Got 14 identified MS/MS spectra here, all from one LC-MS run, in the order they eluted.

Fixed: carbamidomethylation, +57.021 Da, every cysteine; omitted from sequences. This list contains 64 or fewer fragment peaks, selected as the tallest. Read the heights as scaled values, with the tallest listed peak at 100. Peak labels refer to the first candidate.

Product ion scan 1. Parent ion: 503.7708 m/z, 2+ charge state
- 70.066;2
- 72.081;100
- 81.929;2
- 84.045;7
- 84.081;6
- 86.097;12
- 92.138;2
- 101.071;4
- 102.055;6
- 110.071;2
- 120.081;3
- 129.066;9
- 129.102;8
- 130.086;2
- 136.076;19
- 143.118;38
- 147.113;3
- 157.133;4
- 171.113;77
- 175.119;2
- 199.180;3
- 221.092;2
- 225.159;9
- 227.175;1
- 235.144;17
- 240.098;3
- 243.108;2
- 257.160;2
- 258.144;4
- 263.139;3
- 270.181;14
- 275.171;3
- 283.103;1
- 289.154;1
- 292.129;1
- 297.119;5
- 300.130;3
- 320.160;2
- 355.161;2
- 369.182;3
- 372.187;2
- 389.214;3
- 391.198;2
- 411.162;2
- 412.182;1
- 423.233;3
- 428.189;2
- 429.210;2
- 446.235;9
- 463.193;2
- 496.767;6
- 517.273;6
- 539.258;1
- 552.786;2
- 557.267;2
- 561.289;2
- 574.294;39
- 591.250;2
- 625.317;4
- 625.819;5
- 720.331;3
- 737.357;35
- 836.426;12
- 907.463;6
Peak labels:
- y1, 147.113
- y2, 275.171
- y3, 389.214
- y4, 446.235
- y5, 517.273
- y6, 574.294
- y7, 737.357
- y7++, 369.182
- y8, 836.426
- y9, 907.463
- b2, 171.113
- b3, 270.181
- y1-H2O, 129.102
- y1-NH3, 130.086
- y2-H2O, 257.160
- y2-NH3, 258.144
- y3-NH3, 372.187
- y4-NH3, 429.210
- y6-NH3, 557.267
- y7-NH3, 720.331
- a2, 143.118
- int GA, 129.066
- int YG, 221.092
- int VY-CO, 235.144
- int NQ, 243.108
- int VY, 263.139
- int YGA, 292.129
- int GNQ, 300.130
- int VYG, 320.160
- int AVYG, 391.198
- immonium V, 72.081
- immonium Q-NH3, 84.045
- immonium K-NH3, 84.081
- immonium Q, 101.071
- immonium Y, 136.076
Rank 1: VAVYGAGNQK
Confidence in the match: 99%
Modifications: none | Elemental formula: C44H71N13O14

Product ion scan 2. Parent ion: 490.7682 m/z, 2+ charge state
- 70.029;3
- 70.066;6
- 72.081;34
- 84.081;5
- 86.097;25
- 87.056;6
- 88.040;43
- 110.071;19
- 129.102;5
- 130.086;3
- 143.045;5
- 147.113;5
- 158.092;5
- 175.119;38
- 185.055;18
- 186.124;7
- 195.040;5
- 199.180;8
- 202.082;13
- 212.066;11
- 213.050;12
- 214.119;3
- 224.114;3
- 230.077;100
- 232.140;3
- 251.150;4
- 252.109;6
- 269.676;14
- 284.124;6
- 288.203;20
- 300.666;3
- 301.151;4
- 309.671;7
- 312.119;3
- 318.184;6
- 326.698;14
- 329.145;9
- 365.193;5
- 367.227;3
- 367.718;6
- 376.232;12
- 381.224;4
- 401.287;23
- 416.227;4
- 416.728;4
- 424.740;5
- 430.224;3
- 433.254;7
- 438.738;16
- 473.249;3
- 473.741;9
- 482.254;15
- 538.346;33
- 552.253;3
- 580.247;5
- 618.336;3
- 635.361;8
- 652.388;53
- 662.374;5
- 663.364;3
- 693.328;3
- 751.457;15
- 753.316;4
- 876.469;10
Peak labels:
- y1, 175.119
- y2, 288.203
- y3, 401.287
- y4, 538.346
- y4++, 269.676
- y5, 652.388
- y5++, 326.698
- y6, 751.457
- y6++, 376.232
- y7++, 433.254
- b2, 230.077
- b3, 329.145
- b5, 580.247
- b6, 693.328
- y1-NH3, 158.092
- y5-NH3, 635.361
- y5-NH3++, 318.184
- y6-NH3++, 367.718
- y7-NH3++, 424.740
- b2-H2O, 212.066
- b2-NH3, 213.050
- b3-NH3, 312.119
- a1, 88.040
- a2, 202.082
- a3, 301.151
- a5, 552.253
- precursor-NH3++, 482.254
- int NV-CO, 186.124
- int NV, 214.119
- int NH-CO, 224.114
- int HL, 251.150
- int NH, 252.109
- int NHL, 365.193
- immonium V, 72.081
- immonium L/I, 86.097
- immonium N, 87.056
- immonium H, 110.071
Rank 1: DNVNHLIR
Confidence in the match: 99%
Modifications: none | Elemental formula: C41H69N15O13 | Protein's organism: Acetivibrio thermocellus

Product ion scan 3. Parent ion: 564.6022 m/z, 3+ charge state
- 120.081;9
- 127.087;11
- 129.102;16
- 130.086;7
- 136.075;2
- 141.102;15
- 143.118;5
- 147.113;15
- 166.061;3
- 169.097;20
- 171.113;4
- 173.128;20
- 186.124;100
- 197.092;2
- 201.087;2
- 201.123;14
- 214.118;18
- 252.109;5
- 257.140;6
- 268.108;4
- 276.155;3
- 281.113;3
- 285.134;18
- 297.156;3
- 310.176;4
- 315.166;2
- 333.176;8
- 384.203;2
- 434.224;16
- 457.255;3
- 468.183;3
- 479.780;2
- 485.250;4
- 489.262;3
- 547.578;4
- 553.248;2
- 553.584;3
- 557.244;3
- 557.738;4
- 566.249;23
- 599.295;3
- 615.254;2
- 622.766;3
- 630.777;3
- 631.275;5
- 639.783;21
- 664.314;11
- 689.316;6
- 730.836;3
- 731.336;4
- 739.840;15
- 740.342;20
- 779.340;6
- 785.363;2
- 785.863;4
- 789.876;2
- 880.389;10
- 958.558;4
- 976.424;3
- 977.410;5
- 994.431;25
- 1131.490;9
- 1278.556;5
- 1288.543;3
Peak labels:
- y1, 147.113
- y2, 276.155
- y3, 333.176
- y4, 434.224
- y6, 664.314
- y7, 779.340
- y8, 880.389
- y9, 994.431
- y10, 1131.490
- y10++, 566.249
- y11, 1278.556
- y11++, 639.783
- y12++, 689.316
- y13++, 739.840
- b2, 214.118
- b3, 315.166
- y1-H2O, 129.102
- y1-NH3, 130.086
- y9-H2O, 976.424
- y9-NH3, 977.410
- y10-H2O++, 557.244
- y10-NH3++, 557.738
- y11-H2O++, 630.777
- y11-NH3++, 631.275
- y13-H2O++, 730.836
- b2-NH3, 197.092
- b3-H2O, 297.156
- a2, 186.124
- int VT-CO, 173.128
- int VT, 201.123
- int HN, 252.109
- int FH-CO, 257.140
- int FH, 285.134
- int VFH, 384.203
- int HNTD, 468.183
- int TVFH, 485.250
- immonium F, 120.081
- y13-H2O++ isotope, 731.336
- y13++ isotope, 740.342
Rank 1: NVTVFHNTDTETGEK
Confidence in the match: 99%
Modifications: none | Elemental formula: C71H110N20O28 | Protein's organism: Acetivibrio thermocellus

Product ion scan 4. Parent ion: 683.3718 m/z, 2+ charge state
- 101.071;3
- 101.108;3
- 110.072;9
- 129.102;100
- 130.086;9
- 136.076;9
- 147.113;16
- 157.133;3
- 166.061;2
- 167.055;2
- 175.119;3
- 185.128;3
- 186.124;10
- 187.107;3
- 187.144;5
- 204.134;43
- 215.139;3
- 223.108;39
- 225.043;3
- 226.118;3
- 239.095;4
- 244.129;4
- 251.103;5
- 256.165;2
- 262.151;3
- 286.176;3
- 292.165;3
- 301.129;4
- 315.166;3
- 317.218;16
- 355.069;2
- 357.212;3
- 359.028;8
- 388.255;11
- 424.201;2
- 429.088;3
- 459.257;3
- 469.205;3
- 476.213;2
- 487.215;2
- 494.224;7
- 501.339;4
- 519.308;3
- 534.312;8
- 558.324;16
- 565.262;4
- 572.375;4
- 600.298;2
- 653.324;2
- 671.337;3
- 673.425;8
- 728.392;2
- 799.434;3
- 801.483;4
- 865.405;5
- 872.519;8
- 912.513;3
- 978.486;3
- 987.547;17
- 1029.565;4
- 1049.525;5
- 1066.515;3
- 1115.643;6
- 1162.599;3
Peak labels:
- y1, 147.113
- y2, 204.134
- y3, 317.218
- y4, 388.255
- y5, 501.339
- y6, 572.375
- y7, 673.425
- y8, 801.483
- y9, 872.519
- y10, 987.547
- y11, 1115.643
- y11++, 558.324
- b2, 251.103
- b4, 494.224
- b5, 565.262
- b8, 865.405
- b9, 978.486
- b10, 1049.525
- y1-H2O, 129.102
- y1-NH3, 130.086
- y2-H2O, 186.124
- y2-NH3, 187.107
- b4-H2O, 476.213
- b8-H2O++, 424.201
- a2, 223.108
- int AL-CO, 157.133
- int AL, 185.128
- int KD, 244.129
- int ALA, 256.165
- int TAL, 286.176
- int YK, 292.165
- int KDA, 315.166
- int TALA, 357.212
- immonium Q, 101.071
- immonium K, 101.108
- immonium Y, 136.076
Rank 1: SYKDAQTALAIGK
Confidence in the match: 99%
Modifications: none | Elemental formula: C60H100N16O20 | Protein's organism: Thermoclostridium stercorarium

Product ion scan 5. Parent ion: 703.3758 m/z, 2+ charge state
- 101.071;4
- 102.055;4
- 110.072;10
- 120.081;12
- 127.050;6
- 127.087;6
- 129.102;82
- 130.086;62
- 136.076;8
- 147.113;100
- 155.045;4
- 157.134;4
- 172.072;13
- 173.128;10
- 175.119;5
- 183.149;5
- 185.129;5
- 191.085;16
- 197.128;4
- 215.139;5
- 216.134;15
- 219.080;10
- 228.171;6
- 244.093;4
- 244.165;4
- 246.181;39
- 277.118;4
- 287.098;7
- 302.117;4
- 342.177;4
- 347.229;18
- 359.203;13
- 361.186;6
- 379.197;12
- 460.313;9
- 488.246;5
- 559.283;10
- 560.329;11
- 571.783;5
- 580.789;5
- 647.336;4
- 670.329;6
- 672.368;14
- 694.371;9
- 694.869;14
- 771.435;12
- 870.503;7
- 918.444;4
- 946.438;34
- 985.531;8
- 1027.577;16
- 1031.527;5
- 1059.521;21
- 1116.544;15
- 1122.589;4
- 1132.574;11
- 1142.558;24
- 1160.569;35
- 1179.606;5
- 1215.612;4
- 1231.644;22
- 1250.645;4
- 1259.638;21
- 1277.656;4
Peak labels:
- y1, 147.113
- y2, 246.181
- y3, 347.229
- y4, 460.313
- y9++, 560.329
- b2, 172.072
- b3, 287.098
- b6, 670.329
- b8, 946.438
- b9, 1059.521
- b10, 1160.569
- b10++, 580.789
- b11, 1259.638
- y1-H2O, 129.102
- y1-NH3, 130.086
- y2-H2O, 228.171
- b2-NH3, 155.045
- b10-H2O, 1142.558
- b10-H2O++, 571.783
- a8, 918.444
- a9, 1031.527
- a10, 1132.574
- a11, 1231.644
- precursor-H2O++, 694.371
- precursor-NH3++, 694.869
- int LT-H2O, 197.128
- int LT, 215.139
- int DQ, 244.093
- int FE, 277.118
- immonium Q, 101.071
- immonium E, 102.055
- immonium F, 120.081
Rank 1: GNDQVRFELTVK
Confidence in the match: 99%
Modifications: none | Elemental formula: C61H100N18O20 | Protein's organism: Acetivibrio thermocellus

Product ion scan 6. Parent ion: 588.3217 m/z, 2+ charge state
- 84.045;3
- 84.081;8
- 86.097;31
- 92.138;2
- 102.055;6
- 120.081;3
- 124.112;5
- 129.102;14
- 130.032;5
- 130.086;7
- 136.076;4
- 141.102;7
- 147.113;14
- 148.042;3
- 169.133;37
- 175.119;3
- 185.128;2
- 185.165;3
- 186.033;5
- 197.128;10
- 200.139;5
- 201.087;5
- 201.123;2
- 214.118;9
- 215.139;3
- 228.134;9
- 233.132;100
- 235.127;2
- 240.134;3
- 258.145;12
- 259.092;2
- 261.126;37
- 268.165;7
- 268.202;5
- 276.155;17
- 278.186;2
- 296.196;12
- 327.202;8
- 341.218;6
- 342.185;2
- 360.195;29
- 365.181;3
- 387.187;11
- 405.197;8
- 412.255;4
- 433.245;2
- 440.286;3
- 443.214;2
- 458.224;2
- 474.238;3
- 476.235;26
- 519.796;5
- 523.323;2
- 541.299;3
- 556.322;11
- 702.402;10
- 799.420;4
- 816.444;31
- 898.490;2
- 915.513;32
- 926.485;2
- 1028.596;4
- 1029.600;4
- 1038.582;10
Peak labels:
- y1, 147.113
- y2, 276.155
- y3, 405.197
- y4, 476.235
- y6, 702.402
- y7, 816.444
- y8, 915.513
- y9, 1028.596
- b2, 261.126
- b3, 360.195
- b4, 474.238
- y1-H2O, 129.102
- y1-NH3, 130.086
- y2-H2O, 258.145
- y3-H2O, 387.187
- y4-H2O, 458.224
- y7-NH3, 799.420
- y8-NH3, 898.490
- b2-CH4SO, 197.128
- b3-CH4SO, 296.196
- b3-H2O, 342.185
- b5-CH4SO, 523.323
- a2, 233.132
- precursor-CH4SO++, 556.322
- int LA, 185.128
- int NL-CO, 200.139
- int AE, 201.087
- int VN, 214.118
- int NL, 228.134
- int EE, 259.092
- int LVN, 327.202
- int NLL, 341.218
- int NLLA, 412.255
- int LVNL, 440.286
- int LAEE, 443.214
- immonium E-H2O, 84.045
- immonium K-NH3, 84.081
- immonium L/I, 86.097
- immonium E, 102.055
- y9 isotope, 1029.600
Rank 1: M(ox)LVNLLAEEK
Confidence in the match: 99%
Modifications: oxidation on M1 | Elemental formula: C51H90N12O17S | Protein's organism: Acetivibrio thermocellus

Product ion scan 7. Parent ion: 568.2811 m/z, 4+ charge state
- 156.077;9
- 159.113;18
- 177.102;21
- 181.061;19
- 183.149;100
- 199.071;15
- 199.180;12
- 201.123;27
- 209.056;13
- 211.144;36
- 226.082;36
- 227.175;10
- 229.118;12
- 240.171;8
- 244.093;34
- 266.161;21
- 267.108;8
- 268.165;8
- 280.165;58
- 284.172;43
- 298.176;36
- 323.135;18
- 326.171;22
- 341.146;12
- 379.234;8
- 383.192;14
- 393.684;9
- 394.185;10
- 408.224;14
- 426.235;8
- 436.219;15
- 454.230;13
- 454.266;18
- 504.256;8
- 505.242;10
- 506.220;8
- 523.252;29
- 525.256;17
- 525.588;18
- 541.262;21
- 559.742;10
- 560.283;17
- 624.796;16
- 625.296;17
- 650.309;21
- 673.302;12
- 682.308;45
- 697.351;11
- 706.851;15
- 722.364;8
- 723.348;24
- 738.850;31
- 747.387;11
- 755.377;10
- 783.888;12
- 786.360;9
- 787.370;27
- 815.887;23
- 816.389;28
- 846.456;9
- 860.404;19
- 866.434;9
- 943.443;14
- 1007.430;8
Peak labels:
- y2, 284.172
- y4, 560.283
- y5, 723.348
- y6, 860.404
- y9++, 624.796
- y10++, 682.308
- y11++, 738.850
- y12++, 787.370
- y12+++, 525.256
- y13++, 815.887
- b2, 244.093
- b3, 341.146
- b4, 454.230
- b5, 541.262
- b7, 697.351
- y2-H2O, 266.161
- y7-CH4SO, 943.443
- y8-NH3++, 559.742
- y10-CH4SO++, 650.309
- y10-H2O++, 673.302
- y11-CH4SO++, 706.851
- y12-CH4SO++, 755.377
- y13-CH4SO++, 783.888
- b2-H2O, 226.082
- b3-H2O, 323.135
- b4-H2O, 436.219
- b5-H2O, 523.252
- a4, 426.235
- int GPL, 268.165
- int PIS-H2O, 280.165
- int PIS, 298.176
- int PLD, 326.171
- int GPLD, 383.192
- int PISVG, 454.266
- y12+++ isotope, 525.588
- y9++ isotope, 625.296
- y13++ isotope, 816.389
Rank 1: ENPISVGPLDLQM(ox)HYFEHK
Confidence in the match: 99%
Modifications: oxidation on M13 | Elemental formula: C102H152N26O31S | Protein's organism: Acetivibrio thermocellus

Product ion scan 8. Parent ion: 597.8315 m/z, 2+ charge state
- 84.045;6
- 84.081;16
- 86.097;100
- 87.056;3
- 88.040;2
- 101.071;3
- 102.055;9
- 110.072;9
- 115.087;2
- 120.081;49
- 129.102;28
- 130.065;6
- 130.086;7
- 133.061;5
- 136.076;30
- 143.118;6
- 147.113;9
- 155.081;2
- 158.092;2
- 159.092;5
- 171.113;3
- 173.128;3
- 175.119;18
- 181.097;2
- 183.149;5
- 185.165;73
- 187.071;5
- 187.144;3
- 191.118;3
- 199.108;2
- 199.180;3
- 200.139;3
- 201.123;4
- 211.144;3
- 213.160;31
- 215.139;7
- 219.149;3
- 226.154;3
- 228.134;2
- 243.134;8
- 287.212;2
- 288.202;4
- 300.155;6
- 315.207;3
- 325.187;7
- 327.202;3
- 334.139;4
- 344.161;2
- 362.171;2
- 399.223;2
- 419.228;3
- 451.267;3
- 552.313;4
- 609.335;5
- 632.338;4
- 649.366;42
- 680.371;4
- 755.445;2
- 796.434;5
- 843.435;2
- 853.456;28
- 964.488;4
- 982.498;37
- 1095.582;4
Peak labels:
- y1, 175.119
- y2, 288.202
- y3, 451.267
- y4, 552.313
- y5, 649.366
- y5++, 325.187
- y6, 796.434
- y7, 853.456
- y8, 982.498
- y9, 1095.582
- b2, 213.160
- b4, 399.223
- y1-NH3, 158.092
- y5-NH3, 632.338
- y8-H2O, 964.488
- a2, 185.165
- int PT-CO, 171.113
- int PT-H2O, 181.097
- int EG, 187.071
- int PT, 199.108
- int LE-CO, 215.139
- int LE, 243.134
- int LEG, 300.155
- int EGF, 334.139
- int PTY-H2O, 344.161
- int PTY, 362.171
- immonium E-H2O, 84.045
- immonium L/I, 86.097
- immonium E, 102.055
- immonium F, 120.081
- immonium Y, 136.076
Rank 1: VLEGFPTYLR
Confidence in the match: 99%
Modifications: none | Elemental formula: C57H87N13O15 | Protein's organism: Coprothermobacter proteolyticus

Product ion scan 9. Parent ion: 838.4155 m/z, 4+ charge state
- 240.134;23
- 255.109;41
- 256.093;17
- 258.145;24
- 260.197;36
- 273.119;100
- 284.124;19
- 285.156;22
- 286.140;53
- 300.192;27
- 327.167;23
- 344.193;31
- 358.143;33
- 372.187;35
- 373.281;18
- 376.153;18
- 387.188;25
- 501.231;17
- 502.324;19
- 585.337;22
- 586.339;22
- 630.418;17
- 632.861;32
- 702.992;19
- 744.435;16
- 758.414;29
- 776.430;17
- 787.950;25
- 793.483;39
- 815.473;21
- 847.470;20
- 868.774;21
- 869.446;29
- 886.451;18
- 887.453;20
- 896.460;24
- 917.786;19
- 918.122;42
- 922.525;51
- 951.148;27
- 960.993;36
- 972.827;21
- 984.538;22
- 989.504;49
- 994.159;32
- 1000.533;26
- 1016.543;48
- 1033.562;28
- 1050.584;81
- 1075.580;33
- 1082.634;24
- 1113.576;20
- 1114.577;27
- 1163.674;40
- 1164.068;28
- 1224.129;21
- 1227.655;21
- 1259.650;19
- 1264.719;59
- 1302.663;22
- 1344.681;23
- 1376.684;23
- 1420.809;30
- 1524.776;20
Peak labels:
- y2, 260.197
- y3, 373.281
- y4, 502.324
- y5, 630.418
- y6, 793.483
- y7, 922.525
- y8, 1050.584
- y9, 1163.674
- y10, 1264.719
- y10++, 632.861
- y12, 1420.809
- y22++, 1302.663
- y22+++, 868.774
- y23+++, 917.786
- b3, 273.119
- b4, 372.187
- b5, 501.231
- y8-NH3, 1033.562
- b3-H2O, 255.109
- b3-NH3, 256.093
- a4, 344.193
- int TGV-H2O, 240.134
- int TGV, 258.145
- int GVE, 286.140
- int EVM(ox)-H2O, 358.143
- int EVM(ox), 376.153
- int TGVE, 387.188
- y23+++ isotope, 918.122
Rank 1: NTGVEVM(ox)SAEEM(ox)LKDTYGVTIQEYKEILK
Confidence in the match: 99%
Modifications: oxidation on M7 and oxidation on M12 | Elemental formula: C145H236N34O52S2 | Protein's organism: Acetivibrio thermocellus

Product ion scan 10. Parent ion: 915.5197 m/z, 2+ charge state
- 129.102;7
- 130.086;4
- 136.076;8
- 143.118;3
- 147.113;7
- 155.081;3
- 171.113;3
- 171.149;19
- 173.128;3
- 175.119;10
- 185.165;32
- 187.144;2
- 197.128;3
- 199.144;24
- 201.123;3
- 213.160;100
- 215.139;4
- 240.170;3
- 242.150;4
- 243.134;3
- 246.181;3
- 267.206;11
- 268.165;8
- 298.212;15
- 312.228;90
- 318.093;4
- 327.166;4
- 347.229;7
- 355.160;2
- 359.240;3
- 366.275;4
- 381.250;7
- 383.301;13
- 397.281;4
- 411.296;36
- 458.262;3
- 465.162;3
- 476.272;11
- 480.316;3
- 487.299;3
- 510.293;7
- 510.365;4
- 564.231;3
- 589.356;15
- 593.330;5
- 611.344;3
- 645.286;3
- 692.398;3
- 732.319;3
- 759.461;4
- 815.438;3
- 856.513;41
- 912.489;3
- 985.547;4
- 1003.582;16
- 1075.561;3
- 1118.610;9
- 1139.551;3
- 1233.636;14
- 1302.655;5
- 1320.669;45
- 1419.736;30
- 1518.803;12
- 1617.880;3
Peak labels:
- y1, 147.113
- y2, 246.181
- y3, 347.229
- y4, 476.272
- y5, 589.356
- y7, 759.461
- y8, 856.513
- y9, 1003.582
- y10, 1118.610
- y11, 1233.636
- y12, 1320.669
- y13, 1419.736
- y14, 1518.803
- y15, 1617.880
- b2, 213.160
- b3, 312.228
- b4, 411.296
- b5, 510.365
- y1-H2O, 129.102
- y1-NH3, 130.086
- y4-H2O, 458.262
- y12-H2O, 1302.655
- a2, 185.165
- a4, 383.301
- int GI-CO, 143.118
- int PG, 155.081
- int GI, 171.113
- int VV-CO, 171.149
- int TV-CO, 173.128
- int VV, 199.144
- int TV, 201.123
- int IE-CO, 215.139
- int IE, 243.134
- int PGI, 268.165
- int VVV, 298.212
- int SDD, 318.093
- int PGII, 381.250
- int SDDF, 465.162
- int PGIIE, 510.293
- int PGIIET, 611.344
Rank 1: VLVVVSDDFPGIIETVK
Confidence in the match: 99%
Modifications: none | Elemental formula: C85H140N18O26

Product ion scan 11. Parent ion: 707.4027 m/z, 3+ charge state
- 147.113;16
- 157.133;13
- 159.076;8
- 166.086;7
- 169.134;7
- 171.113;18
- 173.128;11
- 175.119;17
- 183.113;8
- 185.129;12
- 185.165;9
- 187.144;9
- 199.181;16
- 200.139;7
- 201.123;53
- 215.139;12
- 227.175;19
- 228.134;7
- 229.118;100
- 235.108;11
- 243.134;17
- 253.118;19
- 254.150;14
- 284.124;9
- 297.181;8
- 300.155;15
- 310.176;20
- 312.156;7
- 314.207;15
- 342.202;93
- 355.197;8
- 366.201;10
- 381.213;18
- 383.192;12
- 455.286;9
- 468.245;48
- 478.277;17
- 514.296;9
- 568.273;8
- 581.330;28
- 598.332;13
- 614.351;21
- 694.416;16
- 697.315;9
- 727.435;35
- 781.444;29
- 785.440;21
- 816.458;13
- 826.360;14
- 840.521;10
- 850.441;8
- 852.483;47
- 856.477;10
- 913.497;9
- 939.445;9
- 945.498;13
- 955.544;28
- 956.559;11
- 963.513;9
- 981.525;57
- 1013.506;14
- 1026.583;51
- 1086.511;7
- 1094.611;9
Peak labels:
- y1, 147.113
- y2, 310.176
- y3, 381.213
- y4, 468.245
- y5, 581.330
- y6, 694.416
- y7, 781.444
- y8, 852.483
- y9, 981.525
- y10, 1094.611
- b2, 171.113
- b6, 614.351
- b7, 727.435
- b8, 840.521
- b9, 955.544
- b9++, 478.277
- b10, 1026.583
- y9-H2O, 963.513
- int LDA, 300.155
- int SLI, 314.207
- int DIL, 342.202
- int DILL, 455.286
Rank 1: GISKDILLDALEASLISAYK
Confidence in the match: 99%
Modifications: none | Elemental formula: C96H162N22O31 | Protein's organism: Tepidanaerobacter acetatoxydans

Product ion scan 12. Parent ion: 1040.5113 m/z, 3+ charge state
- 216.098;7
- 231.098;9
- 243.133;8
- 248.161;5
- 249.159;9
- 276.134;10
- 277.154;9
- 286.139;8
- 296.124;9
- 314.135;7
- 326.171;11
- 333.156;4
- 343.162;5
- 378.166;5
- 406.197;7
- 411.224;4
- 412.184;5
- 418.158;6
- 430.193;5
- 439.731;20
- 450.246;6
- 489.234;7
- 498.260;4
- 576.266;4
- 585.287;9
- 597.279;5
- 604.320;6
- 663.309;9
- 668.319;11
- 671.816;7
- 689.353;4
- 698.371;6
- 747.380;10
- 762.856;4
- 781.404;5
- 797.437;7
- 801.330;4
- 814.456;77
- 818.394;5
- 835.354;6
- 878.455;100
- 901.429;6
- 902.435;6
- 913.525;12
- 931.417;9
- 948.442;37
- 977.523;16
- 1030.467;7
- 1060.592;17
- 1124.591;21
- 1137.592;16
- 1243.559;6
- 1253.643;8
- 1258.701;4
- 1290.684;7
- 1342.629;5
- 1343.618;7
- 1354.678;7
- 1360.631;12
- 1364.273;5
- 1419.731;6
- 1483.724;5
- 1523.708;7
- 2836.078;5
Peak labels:
- y3, 450.246
- y4, 597.279
- y5, 668.319
- y6, 781.404
- y7, 878.455
- y7++, 439.731
- y8, 977.523
- y9, 1124.591
- y10, 1253.643
- y11, 1354.678
- y12, 1483.724
- b3, 286.139
- b4, 343.162
- b5, 430.193
- b8, 835.354
- b9, 948.442
- b13, 1360.631
- b14, 1523.708
- y5-CH4SO, 604.320
- y7-CH4SO, 814.456
- y8-CH4SO, 913.525
- y9-CH4SO, 1060.592
- y11-CH4SO, 1290.684
- y12-CH4SO, 1419.731
- b5-H2O, 412.184
- b9-NH3, 931.417
- b12-H2O, 1243.559
- b13-H2O, 1342.629
- b13-NH3, 1343.618
- int ET, 231.098
- int LE, 243.133
- int YL-CO, 249.159
- int FQ, 276.134
- int YL, 277.154
- int PDT-H2O, 296.124
- int PDT, 314.135
- int LPD, 326.171
- int TEF, 378.166
- int YLE, 406.197
- int PDTVY, 576.266
- int PDTVYL, 689.353
Rank 1: DAVGSYQNLPDTVYLETEFVPIAM(ox)FQR
Confidence in the match: 99%
Modifications: oxidation on M24 | Elemental formula: C141H211N33O45S | Protein's organism: Acetivibrio thermocellus

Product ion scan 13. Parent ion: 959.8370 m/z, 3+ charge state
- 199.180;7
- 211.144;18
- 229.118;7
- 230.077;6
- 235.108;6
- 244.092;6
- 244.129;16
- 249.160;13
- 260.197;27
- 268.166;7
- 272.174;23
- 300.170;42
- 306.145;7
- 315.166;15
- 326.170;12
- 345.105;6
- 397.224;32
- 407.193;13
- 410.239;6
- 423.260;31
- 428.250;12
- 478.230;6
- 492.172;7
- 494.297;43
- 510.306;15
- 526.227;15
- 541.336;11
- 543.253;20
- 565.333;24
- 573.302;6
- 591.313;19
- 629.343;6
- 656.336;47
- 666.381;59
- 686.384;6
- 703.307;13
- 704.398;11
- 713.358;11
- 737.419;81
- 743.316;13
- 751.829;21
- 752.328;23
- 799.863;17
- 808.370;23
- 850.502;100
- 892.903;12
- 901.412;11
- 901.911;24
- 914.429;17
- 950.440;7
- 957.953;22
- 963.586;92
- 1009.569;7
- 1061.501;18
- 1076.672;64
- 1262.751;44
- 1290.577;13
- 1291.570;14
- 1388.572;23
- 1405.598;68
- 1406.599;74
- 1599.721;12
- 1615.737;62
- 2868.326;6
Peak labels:
- y2, 260.197
- y3, 423.260
- y4, 494.297
- y5, 565.333
- y6, 666.381
- y7, 737.419
- y8, 850.502
- y9, 963.586
- y10, 1076.672
- y11, 1262.751
- b3, 300.170
- b5, 543.253
- b6, 656.336
- b7, 713.358
- b9, 914.429
- b10, 1061.501
- b12, 1290.577
- b13, 1405.598
- b13++, 703.307
- b14++, 751.829
- b15, 1615.737
- b15++, 808.370
- b16++, 901.412
- b17++, 957.953
- b5-NH3, 526.227
- b13-NH3, 1388.572
- b14-NH3++, 743.316
- b15-NH3++, 799.863
- b16-NH3++, 892.903
- a3, 272.174
- int PL, 211.144
- int ND, 230.077
- int AY, 235.108
- int NE, 244.092
- int ATA, 244.129
- int AAY, 306.145
- int ATAA, 315.166
- int DPL, 326.170
- int NDD, 345.105
- int PLW, 397.224
- int TAAY, 407.193
- int FNDD, 492.172
- int PLWL, 510.306
- b14++ isotope, 752.328
- b12 isotope, 1291.570
- b13 isotope, 1406.599
Rank 1: KGNNEIGSNFNDDPLWLILATAAYIK
Confidence in the match: 99%
Modifications: none | Elemental formula: C131H201N33O40 | Protein's organism: Acetivibrio thermocellus

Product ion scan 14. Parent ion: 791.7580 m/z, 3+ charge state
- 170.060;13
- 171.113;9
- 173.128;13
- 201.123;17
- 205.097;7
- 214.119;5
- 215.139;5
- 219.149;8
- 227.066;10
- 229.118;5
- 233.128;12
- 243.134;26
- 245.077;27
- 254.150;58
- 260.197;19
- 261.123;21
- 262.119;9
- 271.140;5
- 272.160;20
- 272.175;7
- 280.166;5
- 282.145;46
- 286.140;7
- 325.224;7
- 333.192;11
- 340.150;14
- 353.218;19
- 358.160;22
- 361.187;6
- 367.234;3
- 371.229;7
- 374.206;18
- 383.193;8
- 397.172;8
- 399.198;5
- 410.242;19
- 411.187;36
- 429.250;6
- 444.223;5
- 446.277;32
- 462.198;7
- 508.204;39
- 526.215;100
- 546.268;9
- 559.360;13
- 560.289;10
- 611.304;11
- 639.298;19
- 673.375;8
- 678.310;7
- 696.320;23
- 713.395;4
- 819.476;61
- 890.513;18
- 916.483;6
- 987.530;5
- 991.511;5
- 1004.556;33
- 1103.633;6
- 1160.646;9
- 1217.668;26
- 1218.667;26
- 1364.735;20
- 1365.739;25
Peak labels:
- y2, 260.197
- y3, 446.277
- y4, 559.360
- y6, 819.476
- y6++, 410.242
- y7, 890.513
- y8, 1004.556
- y9, 1103.633
- y10, 1160.646
- y11, 1217.668
- y12, 1364.735
- b3, 282.145
- b4, 411.187
- b5, 526.215
- b6, 639.298
- b7, 696.320
- y3-NH3, 429.250
- y8-NH3, 987.530
- b5-H2O, 508.204
- b7-H2O, 678.310
- b10-H2O, 991.511
- a3, 254.150
- a4, 383.193
- a6, 611.304
- int GL, 171.113
- int TV-CO, 173.128
- int TV, 201.123
- int FG, 205.097
- int VN, 214.119
- int LT, 215.139
- int ED-H2O, 227.066
- int DI, 229.118
- int PY-CO, 233.128
- int LE, 243.134
- int ED, 245.077
- int PY, 261.123
- int FGG, 262.119
- int GVN, 271.140
- int GLT, 272.160
- int DIG, 286.140
- int LED-H2O, 340.150
- int LED, 358.160
- int VFGG, 361.187
- int GLTV, 371.229
- int PYI, 374.206
- int PYIW, 560.289
- int PYIWL, 673.375
- y11 isotope, 1218.667
- y12 isotope, 1365.739
Rank 1: (pyro)-QGLEDIGLTVFGGVNAPYIWLK
Confidence in the match: 99%
Modifications: cyclisation to pyroglutamate on the N-terminus | Elemental formula: C113H169N25O31 | Protein's organism: Acetivibrio thermocellus

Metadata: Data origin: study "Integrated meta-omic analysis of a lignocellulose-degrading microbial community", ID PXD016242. The sample: organism: SEM1b microbial consortium (Ruminiclostridium thermocellum, Coprothermobacter proteolyticus, Methanothermobacter thermautotrophicus and others); material: cells from culture; medium: spruce cellulose medium; time: 23 h. Proteolytic enzyme: trypsin. Setup: Q Exactive, HCD.